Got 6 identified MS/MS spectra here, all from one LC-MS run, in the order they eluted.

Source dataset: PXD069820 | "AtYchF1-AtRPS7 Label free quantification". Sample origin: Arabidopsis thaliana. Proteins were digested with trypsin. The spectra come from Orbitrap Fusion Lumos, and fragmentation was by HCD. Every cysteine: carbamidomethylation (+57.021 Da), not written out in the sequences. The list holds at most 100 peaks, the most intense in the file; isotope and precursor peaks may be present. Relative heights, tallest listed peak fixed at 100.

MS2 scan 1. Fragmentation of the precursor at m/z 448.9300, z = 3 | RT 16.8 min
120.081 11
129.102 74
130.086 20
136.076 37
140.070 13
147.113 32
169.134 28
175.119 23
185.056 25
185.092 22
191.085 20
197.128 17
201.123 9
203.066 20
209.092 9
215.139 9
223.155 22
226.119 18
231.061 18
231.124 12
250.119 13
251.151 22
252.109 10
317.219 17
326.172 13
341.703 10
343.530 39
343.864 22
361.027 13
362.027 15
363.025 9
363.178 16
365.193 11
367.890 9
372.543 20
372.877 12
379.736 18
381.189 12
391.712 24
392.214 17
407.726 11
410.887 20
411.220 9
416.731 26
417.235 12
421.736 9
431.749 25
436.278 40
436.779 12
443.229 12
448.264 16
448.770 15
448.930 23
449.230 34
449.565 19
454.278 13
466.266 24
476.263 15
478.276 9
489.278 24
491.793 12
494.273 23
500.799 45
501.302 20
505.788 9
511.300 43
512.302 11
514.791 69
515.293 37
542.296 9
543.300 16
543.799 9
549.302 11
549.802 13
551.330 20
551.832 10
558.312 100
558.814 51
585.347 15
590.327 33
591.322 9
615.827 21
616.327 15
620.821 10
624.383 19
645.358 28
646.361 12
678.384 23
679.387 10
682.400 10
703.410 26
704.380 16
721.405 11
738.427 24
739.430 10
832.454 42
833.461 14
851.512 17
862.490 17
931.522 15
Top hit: DKHILNLGHGIK (firm)
Modifications: none | Elemental formula: C60H101N19O16 | Error: +0.6 ppm | Share of listed intensity explained: 32% | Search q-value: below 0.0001
Ions assigned: y1-H2O 129.102; y1-NH3 130.086; y1 147.113; b2-H2O 226.119; internal GHG 252.109; y3 317.219; b3-H2O 363.178; internal LGHG 365.193; y10+++ 367.890; b3 381.189; precursor+++ 448.930; y4 454.278; b4-H2O 476.263; internal HILN 478.276; b4 494.273; y5 511.300; y5 isotope 512.302; b9++ 514.791; b9++ isotope 515.293; b10++ 543.300; b10++ isotope 543.799; y10++ 551.330; y10++ isotope 551.832; b5-NH3 590.327; b11-NH3++ 591.322; y6 624.383; b6-NH3 704.380; b6 721.405; y7 738.427; y7 isotope 739.430; y8 851.512
Apparently also in the isolation window: ETSPVELTGERK [z=3] - y4 489.278; y6 703.410; y7 832.454; y8 931.522

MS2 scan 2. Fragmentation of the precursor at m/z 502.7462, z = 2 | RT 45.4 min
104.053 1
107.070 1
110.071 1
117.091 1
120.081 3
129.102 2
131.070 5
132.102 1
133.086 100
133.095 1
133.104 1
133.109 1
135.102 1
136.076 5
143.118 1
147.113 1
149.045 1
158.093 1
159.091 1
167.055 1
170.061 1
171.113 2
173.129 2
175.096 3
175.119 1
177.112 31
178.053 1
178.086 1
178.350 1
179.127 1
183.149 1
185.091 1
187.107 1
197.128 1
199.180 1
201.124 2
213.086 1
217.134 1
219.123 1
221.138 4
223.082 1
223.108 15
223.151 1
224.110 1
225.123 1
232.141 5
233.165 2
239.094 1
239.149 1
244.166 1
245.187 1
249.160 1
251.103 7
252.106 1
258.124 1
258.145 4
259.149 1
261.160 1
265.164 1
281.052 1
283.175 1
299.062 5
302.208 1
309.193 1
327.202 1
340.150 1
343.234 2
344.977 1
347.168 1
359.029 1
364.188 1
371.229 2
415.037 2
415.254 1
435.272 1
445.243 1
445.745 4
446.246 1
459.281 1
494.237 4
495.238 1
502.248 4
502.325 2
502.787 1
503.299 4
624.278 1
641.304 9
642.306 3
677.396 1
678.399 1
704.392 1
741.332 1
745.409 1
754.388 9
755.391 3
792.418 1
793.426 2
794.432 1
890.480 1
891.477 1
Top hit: SYLFFDGR (firm)
Modifications: none | Elemental formula: C48H65N11O13 | Error: +1.5 ppm | Share of listed intensity explained: 24% | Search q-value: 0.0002
Ions assigned: imm F 120.081; imm Y 136.076; y1-NH3 158.093; y1 175.119; a2 223.108; a2 isotope 224.110; y2 232.141; b2 251.103; b2 isotope 252.106; y3 347.168; b3 364.188; y4 494.237; y4 isotope 495.238; y5-NH3 624.278; y5 641.304; y5 isotope 642.306; y6 754.388; y6 isotope 755.391

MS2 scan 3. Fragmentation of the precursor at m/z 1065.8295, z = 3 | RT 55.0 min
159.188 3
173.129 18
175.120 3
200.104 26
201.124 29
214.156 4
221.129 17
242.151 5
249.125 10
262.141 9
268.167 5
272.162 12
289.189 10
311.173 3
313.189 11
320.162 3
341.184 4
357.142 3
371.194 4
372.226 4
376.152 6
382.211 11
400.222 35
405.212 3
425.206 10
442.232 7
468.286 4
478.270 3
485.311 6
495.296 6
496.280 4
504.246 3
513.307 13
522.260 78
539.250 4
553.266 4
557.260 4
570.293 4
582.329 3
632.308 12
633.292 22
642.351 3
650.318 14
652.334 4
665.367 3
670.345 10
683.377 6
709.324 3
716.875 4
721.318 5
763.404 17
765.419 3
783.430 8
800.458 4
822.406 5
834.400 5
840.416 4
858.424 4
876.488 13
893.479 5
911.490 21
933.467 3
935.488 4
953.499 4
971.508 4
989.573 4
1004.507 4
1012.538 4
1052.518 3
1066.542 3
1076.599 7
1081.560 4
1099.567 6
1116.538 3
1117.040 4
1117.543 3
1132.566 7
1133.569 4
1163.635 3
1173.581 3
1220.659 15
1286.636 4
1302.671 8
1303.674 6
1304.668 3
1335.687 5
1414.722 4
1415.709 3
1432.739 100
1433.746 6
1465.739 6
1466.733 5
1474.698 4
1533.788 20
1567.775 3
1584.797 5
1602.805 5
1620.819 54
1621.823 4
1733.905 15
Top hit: TFASEDEAIELANDSHYGLGAAVISNDTER (good)
Modifications: none | Elemental formula: C135H207N37O53 | Error: +0.8 ppm | Share of listed intensity explained: 12% | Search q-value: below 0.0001
Ions assigned: y1 175.120; a2 221.129; b2 249.125; b3 320.162; y3 405.212; y6 721.318; y7 834.400; y8 933.467; y9 1004.507; y21++ 1116.538; y21++ isotope 1117.040; y21++ 2nd isotope 1117.543; y11 1132.566; y11 isotope 1133.569; y13 1302.671; y13 isotope 1303.674; y13 2nd isotope 1304.668; y14 1465.739; y14 isotope 1466.733; y15-H2O 1584.797; y15 1602.805

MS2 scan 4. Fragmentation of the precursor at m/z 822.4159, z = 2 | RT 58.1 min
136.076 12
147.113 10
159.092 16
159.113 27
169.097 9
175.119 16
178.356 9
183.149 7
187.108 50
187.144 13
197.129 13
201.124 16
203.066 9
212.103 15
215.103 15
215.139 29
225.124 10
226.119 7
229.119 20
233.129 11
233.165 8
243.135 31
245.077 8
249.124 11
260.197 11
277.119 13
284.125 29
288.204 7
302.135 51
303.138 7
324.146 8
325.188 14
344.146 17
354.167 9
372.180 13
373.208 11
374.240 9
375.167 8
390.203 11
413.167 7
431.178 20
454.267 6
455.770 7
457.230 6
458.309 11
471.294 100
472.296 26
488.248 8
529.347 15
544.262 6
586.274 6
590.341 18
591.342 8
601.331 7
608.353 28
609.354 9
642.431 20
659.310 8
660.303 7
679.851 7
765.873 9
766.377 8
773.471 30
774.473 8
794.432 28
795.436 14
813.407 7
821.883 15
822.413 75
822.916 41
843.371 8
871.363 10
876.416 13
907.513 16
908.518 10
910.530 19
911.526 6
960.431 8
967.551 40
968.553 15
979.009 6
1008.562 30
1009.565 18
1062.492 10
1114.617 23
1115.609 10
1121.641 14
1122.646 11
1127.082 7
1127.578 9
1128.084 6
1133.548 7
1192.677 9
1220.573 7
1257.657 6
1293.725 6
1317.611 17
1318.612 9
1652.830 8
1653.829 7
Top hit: LGDDEFGHMLAGILR (firm)
Modifications: none | Elemental formula: C72H114N20O22S | Error: +2.1 ppm | Share of listed intensity explained: 25% | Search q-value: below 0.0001
Ions assigned: y1 175.119; y2 288.204; y8++ 455.770; y4 458.309; y5 529.347; y6 642.431; y12++ 679.851; y14++ 765.873; y14++ isotope 766.377; y7 773.471; y7 isotope 774.473; precursor-H2O++ 813.407; precursor++ 822.413; precursor++ isotope 822.916; a8 843.371; b8 871.363; y8 910.530; y8 isotope 911.526; y9 967.551; y9 isotope 968.553; y10 1114.617

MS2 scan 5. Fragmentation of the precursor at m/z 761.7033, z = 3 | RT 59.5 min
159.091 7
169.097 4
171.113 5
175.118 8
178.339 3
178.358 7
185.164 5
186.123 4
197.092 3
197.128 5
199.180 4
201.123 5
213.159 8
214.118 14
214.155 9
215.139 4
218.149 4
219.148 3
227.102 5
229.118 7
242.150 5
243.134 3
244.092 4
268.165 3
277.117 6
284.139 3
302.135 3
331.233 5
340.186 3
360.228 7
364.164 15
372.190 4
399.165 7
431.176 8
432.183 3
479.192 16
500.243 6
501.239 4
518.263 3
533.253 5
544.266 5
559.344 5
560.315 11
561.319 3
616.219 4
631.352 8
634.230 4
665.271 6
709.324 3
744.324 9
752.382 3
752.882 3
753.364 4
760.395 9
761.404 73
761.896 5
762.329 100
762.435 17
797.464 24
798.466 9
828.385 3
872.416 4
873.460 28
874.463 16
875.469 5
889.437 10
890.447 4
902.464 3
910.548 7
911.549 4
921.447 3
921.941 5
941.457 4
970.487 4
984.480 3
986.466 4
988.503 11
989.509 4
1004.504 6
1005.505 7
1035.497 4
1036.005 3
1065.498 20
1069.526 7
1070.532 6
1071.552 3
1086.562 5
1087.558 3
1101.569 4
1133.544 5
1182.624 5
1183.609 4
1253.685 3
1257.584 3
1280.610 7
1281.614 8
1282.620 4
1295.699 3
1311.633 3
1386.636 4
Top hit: VNVEVDQIESWFKDFQDGK (good)
Modifications: none | Elemental formula: C103H151N25O34 | Error: +1.1 ppm | Share of listed intensity explained: 9% | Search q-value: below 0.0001
Ions assigned: imm W 159.091; a2 186.123; b2-NH3 197.092; b2 214.118; y3-NH3 302.135; y6 709.324; y15++ 921.447; y15++ isotope 921.941; y8 984.480; y17++ 1035.497; y17++ isotope 1036.005; y10 1257.584; b11-H2O 1281.614; b11-H2O isotope 1282.620; y11 1386.636

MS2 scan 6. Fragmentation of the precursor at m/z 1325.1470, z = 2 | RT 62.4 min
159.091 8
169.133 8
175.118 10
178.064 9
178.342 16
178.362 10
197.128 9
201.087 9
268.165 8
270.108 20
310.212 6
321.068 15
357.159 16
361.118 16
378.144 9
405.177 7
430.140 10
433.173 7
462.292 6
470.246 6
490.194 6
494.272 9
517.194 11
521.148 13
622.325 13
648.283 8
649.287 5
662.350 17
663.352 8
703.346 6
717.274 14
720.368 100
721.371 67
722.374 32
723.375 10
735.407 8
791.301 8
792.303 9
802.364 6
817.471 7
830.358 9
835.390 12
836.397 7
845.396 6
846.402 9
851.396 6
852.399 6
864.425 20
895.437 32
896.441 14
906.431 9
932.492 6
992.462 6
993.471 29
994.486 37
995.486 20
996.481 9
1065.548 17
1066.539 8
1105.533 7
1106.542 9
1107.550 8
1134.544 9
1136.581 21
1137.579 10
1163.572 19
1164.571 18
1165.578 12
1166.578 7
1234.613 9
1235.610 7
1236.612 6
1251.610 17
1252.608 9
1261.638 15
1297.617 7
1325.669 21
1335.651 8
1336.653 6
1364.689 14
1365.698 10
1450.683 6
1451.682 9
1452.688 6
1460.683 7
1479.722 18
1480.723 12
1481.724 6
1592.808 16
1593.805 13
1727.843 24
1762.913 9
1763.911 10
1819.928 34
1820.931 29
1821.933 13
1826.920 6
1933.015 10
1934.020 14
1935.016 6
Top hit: AECCPVLGGLLDLDAAVCLCTTIK (firm)
Modifications: only the fixed ones | Elemental formula: C111H189N29O37S4 | Error: +4.2 ppm | Share of listed intensity explained: 35% | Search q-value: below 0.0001
Ions assigned: b2 201.087; internal PVL 310.212; internal CPV 357.159; b3 361.118; y4 462.292; internal CPVL 470.246; internal CCPV 517.194; b4 521.148; y5 622.325; b6 717.274; y6 735.407; a7 802.364; b7 830.358; y7 895.437; y7 isotope 896.441; y9 1065.548; y10 1136.581; y10 isotope 1137.579; y11 1251.610; y11 isotope 1252.608; y12 1364.689; y12 isotope 1365.698; y13 1479.722; y13 isotope 1480.723; y13 2nd isotope 1481.724; y14 1592.808; y14 isotope 1593.805; y16 1762.913; y16 isotope 1763.911; y17 1819.928; y17 isotope 1820.931; y17 2nd isotope 1821.933; y18 1933.015; y18 isotope 1934.020; y18 2nd isotope 1935.016